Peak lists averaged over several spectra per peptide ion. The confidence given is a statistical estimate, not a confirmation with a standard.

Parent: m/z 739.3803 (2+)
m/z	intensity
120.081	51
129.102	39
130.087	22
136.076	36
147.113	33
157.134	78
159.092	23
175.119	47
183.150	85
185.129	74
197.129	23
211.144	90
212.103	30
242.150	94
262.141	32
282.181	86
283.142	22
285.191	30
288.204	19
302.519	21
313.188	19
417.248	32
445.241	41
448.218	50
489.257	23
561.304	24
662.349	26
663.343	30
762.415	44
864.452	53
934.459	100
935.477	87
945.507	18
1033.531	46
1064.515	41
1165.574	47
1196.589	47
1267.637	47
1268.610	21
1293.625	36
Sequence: LAGATEATTTLWDK
Confidence: 0.99
Molecular formula: C65H104N16O23
Monoisotopic mass: 1476.7460 Da
Bond coverage: 11 of 13
From protein: Formate acetyltransferase 1 (pflB, P09373)
Organism: Escherichia coli
Order taken from the database: L1-A2
Assigned peaks: 129.102 [y1-H2O]; 130.087 [y1-NH3]; 147.113 [y1]; 157.134 [a2]; 159.092 [immonium W]; 185.129 [b2]; 242.150 [b3]; 262.141 [y2]; 285.191 [a4]; 313.188 [b4]; 448.218 [y3]; 561.304 [y4]; 662.349 [y5]; 864.452 [y7]; 935.477 [y8]; 1064.515 [y9]; 1165.574 [y10]; 1293.625 [y12]

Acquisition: Sampled organism(s): Escherichia coli. The peptide ions were fragmented by HCD.